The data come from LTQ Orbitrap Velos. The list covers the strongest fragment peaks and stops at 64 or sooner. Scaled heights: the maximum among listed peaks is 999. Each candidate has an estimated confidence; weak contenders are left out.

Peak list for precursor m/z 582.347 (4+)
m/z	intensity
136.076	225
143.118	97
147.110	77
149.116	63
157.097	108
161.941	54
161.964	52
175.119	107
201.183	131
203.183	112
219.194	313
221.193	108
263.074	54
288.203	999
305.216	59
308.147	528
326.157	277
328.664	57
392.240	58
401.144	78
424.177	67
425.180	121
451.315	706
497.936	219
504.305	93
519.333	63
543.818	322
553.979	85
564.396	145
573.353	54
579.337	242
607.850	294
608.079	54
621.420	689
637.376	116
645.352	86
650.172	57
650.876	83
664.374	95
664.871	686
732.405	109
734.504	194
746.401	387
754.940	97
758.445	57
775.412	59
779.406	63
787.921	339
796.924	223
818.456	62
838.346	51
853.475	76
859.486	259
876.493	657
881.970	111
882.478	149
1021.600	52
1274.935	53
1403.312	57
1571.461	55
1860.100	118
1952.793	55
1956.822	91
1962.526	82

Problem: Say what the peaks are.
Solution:
451.315  y1
564.396  y2
621.420  y3
734.504  y4
392.240  b1
543.818  b4^2+
579.337  b5^2+
607.850  b6^2+
664.871  b7^2+
746.401  b8^2+
796.924  b9^2+
853.475  b10^2+
881.970  b11^2+
787.921  b9-18^2+
136.076  imm(Y)
882.478  b11^2+ iso1

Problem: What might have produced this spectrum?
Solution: (itraq8)-SFDK(itraq8)AGNYTLGLK(itraq8)
Certainty: 90%

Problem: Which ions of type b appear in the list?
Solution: b1, b4, b5, b6, b7, b8, b9, b10 and b11.